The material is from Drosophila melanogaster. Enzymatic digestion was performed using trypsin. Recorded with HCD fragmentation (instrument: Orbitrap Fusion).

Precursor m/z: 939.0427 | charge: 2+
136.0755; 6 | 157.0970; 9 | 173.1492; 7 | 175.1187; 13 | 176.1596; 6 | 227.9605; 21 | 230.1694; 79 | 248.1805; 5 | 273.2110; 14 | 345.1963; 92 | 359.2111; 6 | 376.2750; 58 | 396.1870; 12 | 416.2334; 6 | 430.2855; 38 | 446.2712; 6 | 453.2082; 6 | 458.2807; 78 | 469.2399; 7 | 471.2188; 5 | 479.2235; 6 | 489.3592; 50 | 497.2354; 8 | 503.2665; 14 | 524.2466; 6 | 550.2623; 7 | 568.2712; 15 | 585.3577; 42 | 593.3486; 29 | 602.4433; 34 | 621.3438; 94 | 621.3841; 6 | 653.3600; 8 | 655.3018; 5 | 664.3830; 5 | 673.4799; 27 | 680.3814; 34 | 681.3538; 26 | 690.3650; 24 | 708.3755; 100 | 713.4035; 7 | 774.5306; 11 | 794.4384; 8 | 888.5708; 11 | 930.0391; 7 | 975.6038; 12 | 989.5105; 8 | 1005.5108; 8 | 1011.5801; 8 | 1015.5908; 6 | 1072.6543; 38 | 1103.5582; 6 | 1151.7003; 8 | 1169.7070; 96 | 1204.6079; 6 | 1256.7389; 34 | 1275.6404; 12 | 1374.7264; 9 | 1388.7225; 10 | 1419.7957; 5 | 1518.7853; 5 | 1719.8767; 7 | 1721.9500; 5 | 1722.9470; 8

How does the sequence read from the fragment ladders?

Charge 2+ and m/z 939.0427 put the neutral mass of the precursor at 1876.071 Da.

y ladder (C-terminus first), start = water + proton (19.018):
y1 376.2750: +357.2572 = K(+229.16)
y2 489.3592: +113.0842 = L/I
y3 602.4433: +113.0841 = L/I
y4 673.4799: +71.0366 = A
y5 774.5306: +101.0507 = T
y6 888.5708: +114.0402 = N
y7 975.6038: +87.0330 = S
y8 1072.6543: +97.0505 = P
y9 1169.7070: +97.0527 = P
y10 1256.7389: +87.0319 = S
y11 1419.7957: +163.0568 = Y
From the final y ion to the full peptide (MH+): 457.28 = possibly D + L/I, or E + V, after taking off the terminal +229.16

The b series is read from the N-terminus and starts from a proton (1.007):
b1 345.1963: +344.1890 = D with the terminal +229.16
b2 458.2807: +113.0844 = L/I
b3 621.3438: +163.0631 = Y
b4 708.3755: +87.0317 = S
b 989.5105: +281.1350 = a stretch of undetermined residues
b 1103.5582: +114.0477 = N
b 1204.6079: +101.0497 = T
b 1275.6404: +71.0325 = A
b 1388.7225: +113.0821 = L/I
From the last b ion to the whole peptide (MH+ - H2O): 470.35 = possibly K(+229.16) + L/I

So the match is (+229.16)-DLYSPPSNTAILK(+229.16), and its mass works out to 1876.071 Da. The mass differences alone cannot distinguish L from I.

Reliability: 0.99
Peak annotations: imm(Y) (136.08), cleaved tag (230.17), b1 (345.20), y1 (376.28), internal PPSN (396.19), a2 (430.29), b2 (458.28), internal PSNTA (471.22), y2 (489.36), internal PPSNT (497.24), internal PPSNTA (568.27), y9^2 (585.36), a3 (593.35), y3 (602.44), b3 (621.34), y4 (673.48), a4 (680.38), b4-18 (690.37), b4 (708.38), y5 (774.53), y6 (888.57), prec-18^2 (930.04), y7 (975.60), b7 (989.51), y8 (1072.65), b8 (1103.56), y9-18 (1151.70), y9 (1169.71), b9 (1204.61), y10 (1256.74), b10 (1275.64), b11 (1388.72), y11 (1419.80)